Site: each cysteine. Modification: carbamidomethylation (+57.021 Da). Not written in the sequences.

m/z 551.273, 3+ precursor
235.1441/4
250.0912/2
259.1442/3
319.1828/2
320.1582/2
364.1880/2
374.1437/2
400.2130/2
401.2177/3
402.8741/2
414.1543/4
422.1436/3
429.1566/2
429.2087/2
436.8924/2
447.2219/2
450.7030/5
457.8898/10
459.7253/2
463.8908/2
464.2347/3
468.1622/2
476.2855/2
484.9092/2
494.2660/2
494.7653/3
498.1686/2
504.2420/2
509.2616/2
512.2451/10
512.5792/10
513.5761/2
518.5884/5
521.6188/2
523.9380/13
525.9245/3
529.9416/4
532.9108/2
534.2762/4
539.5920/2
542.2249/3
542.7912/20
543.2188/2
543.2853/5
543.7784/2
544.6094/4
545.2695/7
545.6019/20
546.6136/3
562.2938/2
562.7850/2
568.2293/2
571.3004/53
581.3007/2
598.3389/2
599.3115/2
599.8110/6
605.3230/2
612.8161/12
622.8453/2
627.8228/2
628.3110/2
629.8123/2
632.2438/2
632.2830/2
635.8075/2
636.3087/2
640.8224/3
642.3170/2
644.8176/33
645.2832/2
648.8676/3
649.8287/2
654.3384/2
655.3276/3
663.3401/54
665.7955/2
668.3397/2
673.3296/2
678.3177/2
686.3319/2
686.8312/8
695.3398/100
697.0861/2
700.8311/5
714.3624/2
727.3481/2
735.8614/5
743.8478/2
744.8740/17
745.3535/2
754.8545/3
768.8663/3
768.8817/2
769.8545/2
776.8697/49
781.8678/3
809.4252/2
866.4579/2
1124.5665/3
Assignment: VYTM(+15.99)GPPREE(+14.02)LSSR
Conf.: 45%
Other contenders: VYTM(+15.99)GPPREELSSR(+14.02) 35%; VYTM(+15.99)GPPRE(+14.02)ELSSR 5%
Same sequence; the site is what is uncertain.
Measured neutral mass: 1650.797 Da
Assignments (best match): 605.3230 (y_5+), 494.2660 (y_8++), 542.7912 (y_9++), 571.3004 (y_10++), 644.8176 (y_11++), 695.3398 (y_12++), 776.8697 (y_13++), 364.1880 (b_3+), 459.7253 (b_8++), 534.2762 (y_9-NH3++), 1124.5665 (y_10-NH3+), 562.2938 (y_10-H2O++), 562.7850 (y_10-NH3++), 612.8161 (y_11-CH4SO++), 635.8075 (y_11-H2O++), 636.3087 (y_11-NH3++), 663.3401 (y_12-CH4SO++), 686.3319 (y_12-H2O++), 744.8740 (y_13-CH4SO++), 447.2219 (b_4-CH4SO+), 504.2420 (b_5-CH4SO+), 686.8312 (b_12-H2O++), 235.1441 (a_2+), 529.9416 (prec-CH4SO+++), 545.2695 (prec-H2O+++), 545.6019 (prec-NH3+++), 429.2087 (REE(+14.02) internal)

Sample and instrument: The sample under study is from Homo sapiens. Digestion enzyme: trypsin. What were the spectra measured on? Bruker Daltonics timsTOF series.